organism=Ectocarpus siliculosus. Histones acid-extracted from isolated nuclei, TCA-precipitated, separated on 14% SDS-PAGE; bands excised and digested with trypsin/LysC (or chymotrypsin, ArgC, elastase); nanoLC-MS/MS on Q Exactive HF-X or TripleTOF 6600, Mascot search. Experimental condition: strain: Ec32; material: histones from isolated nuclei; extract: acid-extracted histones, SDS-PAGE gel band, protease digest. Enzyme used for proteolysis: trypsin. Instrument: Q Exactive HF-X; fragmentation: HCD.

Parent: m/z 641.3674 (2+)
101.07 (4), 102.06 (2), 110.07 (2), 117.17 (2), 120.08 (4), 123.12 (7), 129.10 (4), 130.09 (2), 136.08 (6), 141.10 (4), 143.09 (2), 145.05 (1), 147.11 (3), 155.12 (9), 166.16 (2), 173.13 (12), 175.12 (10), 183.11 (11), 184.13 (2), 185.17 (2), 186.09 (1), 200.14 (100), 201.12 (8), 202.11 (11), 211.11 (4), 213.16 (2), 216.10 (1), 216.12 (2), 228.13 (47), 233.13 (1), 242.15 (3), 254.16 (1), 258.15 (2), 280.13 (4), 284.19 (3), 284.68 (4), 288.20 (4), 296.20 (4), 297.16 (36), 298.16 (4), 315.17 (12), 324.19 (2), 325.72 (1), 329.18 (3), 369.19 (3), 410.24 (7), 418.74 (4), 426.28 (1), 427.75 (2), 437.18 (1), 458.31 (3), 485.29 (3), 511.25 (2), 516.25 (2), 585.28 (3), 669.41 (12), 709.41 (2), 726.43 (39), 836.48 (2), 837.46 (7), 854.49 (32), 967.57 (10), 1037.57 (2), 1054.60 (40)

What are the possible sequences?
NISIQGPNGLLR
Estimated confidence: 99%

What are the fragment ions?
ion	m/z
y1	175.12
y2	288.20
y4	458.31
y6	669.41
y7	726.43
y8	854.49
y8++	427.75
y9	967.57
y10	1054.60
b2	228.13
b3	315.17
y8-NH3	837.46
y10-NH3	1037.57
b2-NH3	211.11
b3-H2O	297.16
b4-H2O	410.24
a2	200.14
internal IS-CO	173.13
internal IS-H2O	183.11
internal QG	186.09
internal IS	201.12
internal IQ	242.15
internal SIQ	329.18
imm Q	101.07

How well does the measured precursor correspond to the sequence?
Error +0.1 ppm vs. calculated m/z 641.3673.

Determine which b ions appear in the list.
b2 and b3.

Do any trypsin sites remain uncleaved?
No site was missed.

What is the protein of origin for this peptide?
WSC domain-containing protein (Esi_0012_0076, D8LDH3), residues 265 to 276.